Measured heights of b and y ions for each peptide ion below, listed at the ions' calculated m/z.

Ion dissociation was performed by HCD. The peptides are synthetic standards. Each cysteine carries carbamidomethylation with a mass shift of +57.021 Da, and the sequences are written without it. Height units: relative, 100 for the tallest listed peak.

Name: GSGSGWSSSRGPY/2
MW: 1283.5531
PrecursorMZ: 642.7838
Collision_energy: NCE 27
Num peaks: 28
145.06 10 b2
182.08 1 y1
202.08 3 b3
279.13 12 y2
289.11 12 b4
336.16 9 y3
346.14 7 b5
377.18 1 y7^2+
470.22 5 y8^2+
492.26 5 y4
498.73 2 y9^2+
503.72 1 b11^2+
532.22 11 b6
542.25 3 y10^2+
552.25 2 b12^2+
570.76 6 y11^2+
579.29 16 y5
614.27 2 y12^2+
619.25 3 b7
666.32 37 y6
706.28 1 b8
753.35 100 y7
939.43 24 y8
949.41 6 b10
996.45 30 y9
1006.43 5 b11
1083.49 5 y10
1140.51 4 y11

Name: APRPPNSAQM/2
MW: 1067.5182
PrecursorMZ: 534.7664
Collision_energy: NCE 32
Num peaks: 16
150.06 100 y1
169.10 8 b2
278.12 14 y2
317.18 4 b6^2+
325.20 17 b3
360.69 24 b7^2+
396.21 19 b8^2+
422.25 4 b4
450.72 4 y8^2+
460.24 12 b9^2+
633.35 36 b6
720.38 41 b7
744.33 13 y7
791.42 83 b8
900.44 7 y8
919.47 28 b9

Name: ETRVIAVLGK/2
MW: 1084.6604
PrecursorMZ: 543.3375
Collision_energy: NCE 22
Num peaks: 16
147.11 11 y1
204.13 33 y2
317.22 18 y3
385.23 3 b7^2+
416.29 3 y4
441.77 4 b8^2+
470.28 3 b9^2+
478.82 100 y9^2+
486.27 7 b4
487.32 3 y5
599.35 5 b5
600.41 3 y6
670.39 7 b6
769.46 28 b7
882.54 32 b8
939.56 18 b9

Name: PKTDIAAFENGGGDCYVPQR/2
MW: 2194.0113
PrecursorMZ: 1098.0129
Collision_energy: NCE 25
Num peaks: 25
175.12 7 y1
226.15 15 b2
327.20 7 b3
400.23 100 y3
442.23 11 b4
499.30 12 y4
555.31 16 b5
626.35 25 b6
697.39 31 b7
822.39 20 y6
844.46 19 b8
973.50 23 b9
994.44 6 y8
1049.49 8 y19^2+
1051.46 5 y9
1087.54 7 b10
1108.48 24 y10
1222.53 12 y11
1351.57 18 y12
1373.63 8 b14
1498.64 15 y13
1569.68 16 y14
1640.71 16 y15
1696.73 5 b16
1795.80 33 b17

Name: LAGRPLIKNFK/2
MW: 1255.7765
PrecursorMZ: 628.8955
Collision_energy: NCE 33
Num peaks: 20
147.11 80 y1
185.13 23 b2
242.15 12 b3
294.18 78 y2
398.25 54 b4
408.22 56 y3
425.29 12 b8^2+
482.31 49 b9^2+
536.32 24 y4
536.83 6 y9^2+
555.84 33 b10^2+
572.35 10 y10^2+
608.39 24 b6
649.40 5 y5
721.47 72 b7
849.57 100 b8
859.54 28 y7
963.61 49 b9
1072.66 9 y9
1110.68 15 b10

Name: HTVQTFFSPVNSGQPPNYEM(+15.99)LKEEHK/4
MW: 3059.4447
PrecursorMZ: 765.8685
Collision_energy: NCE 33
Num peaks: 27
147.11 11 y1
207.11 3 y3^2+
239.11 10 b2
284.17 10 y2
338.18 3 b3
357.68 3 b6^2+
413.21 4 y3
466.24 13 b4
510.91 4 y12^3+
523.26 4 b9^2+
542.26 9 y4
567.29 16 b5
668.81 4 y10^2+
673.33 4 b12^2+
714.36 21 b6
717.34 13 y11^2+
765.87 100 y12^2+
765.87 100 b14^2+
858.41 4 y14^2+
861.43 18 b7
901.92 4 y15^2+
948.46 20 b8
958.94 5 y16^2+
1144.58 6 b10
1433.67 4 y11
1530.73 9 y12
1530.73 9 b14

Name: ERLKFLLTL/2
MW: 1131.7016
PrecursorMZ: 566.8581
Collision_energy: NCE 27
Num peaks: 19
132.10 7 y1
233.15 100 y2
286.15 6 b2
337.70 1 b5^2+
346.23 10 y3
394.24 17 b6^2+
399.24 4 b3
450.79 48 b7^2+
459.32 2 y4
501.31 66 b8^2+
502.34 26 y8^2+
527.33 18 b4
606.39 2 y5
674.40 19 b5
734.48 1 y6
787.48 56 b6
847.57 2 y7
900.57 94 b7
1001.61 5 b8

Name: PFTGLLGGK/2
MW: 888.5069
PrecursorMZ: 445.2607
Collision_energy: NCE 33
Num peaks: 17
147.11 9 y1
204.13 14 y2
244.17 1 y5^2+
245.13 33 b2
261.16 57 y3
346.18 6 b3
374.24 38 y4
396.73 1 y8^2+
403.20 5 b4
487.32 7 y5
516.28 5 b5
544.35 31 y6
629.37 1 b6
645.39 100 y7
686.39 1 b7
743.41 1 b8
792.46 64 y8

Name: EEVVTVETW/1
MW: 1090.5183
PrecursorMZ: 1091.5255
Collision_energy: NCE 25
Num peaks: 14
205.10 12 y1
259.09 24 b2
306.14 37 y2
358.16 92 b3
435.19 19 y3
457.23 68 b4
534.26 11 y4
558.28 100 b5
635.30 30 y5
657.35 54 b6
734.37 12 y6
786.39 45 b7
833.44 3 y7
887.44 23 b8